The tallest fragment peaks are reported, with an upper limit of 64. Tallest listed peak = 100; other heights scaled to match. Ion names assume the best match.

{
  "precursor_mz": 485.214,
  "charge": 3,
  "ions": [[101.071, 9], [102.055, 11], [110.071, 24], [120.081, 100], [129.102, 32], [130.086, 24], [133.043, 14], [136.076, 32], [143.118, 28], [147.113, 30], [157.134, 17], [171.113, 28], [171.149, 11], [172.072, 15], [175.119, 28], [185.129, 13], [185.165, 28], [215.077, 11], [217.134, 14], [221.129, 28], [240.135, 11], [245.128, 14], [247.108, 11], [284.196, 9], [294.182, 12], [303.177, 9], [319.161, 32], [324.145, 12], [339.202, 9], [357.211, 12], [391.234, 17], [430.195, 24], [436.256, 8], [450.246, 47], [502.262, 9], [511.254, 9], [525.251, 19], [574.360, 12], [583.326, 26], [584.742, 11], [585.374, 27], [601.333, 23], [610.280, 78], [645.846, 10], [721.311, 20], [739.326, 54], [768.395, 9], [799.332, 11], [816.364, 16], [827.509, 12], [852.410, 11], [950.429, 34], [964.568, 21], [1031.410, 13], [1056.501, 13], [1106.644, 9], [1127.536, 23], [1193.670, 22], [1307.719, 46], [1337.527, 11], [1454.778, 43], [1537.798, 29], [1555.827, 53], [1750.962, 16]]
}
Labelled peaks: immonium Q 101.071, immonium H 110.071, immonium F 120.081, immonium C(cam) 133.043, y1 175.119, y2 303.177, y3 450.246, y8++ 584.742, y4 610.280, y7 1031.410, y9-NH3 1337.527
Assignment: VWHC(cam)NFC(cam)FQR
Certainty: 0.99
Chemical formula: C65H88N20O15S2 | Calculated mass: 1452.6179 Da | Matched intensity: 24% | Cleavages seen: 6 of 9 | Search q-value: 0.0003 | From protein: Protein transport protein SEC23 (NEMVEDRAFT_v1g187740, A7SB00) | Protein positions: 82-91 | Measured neutral mass: 1452.620 Da

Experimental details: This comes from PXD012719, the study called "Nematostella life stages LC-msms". Taxonomy: Nematostella vectensis. Enzymatic digestion was performed using trypsin. The instrument used was Q Exactive. Note that fragments of known charge are reported as if singly charged.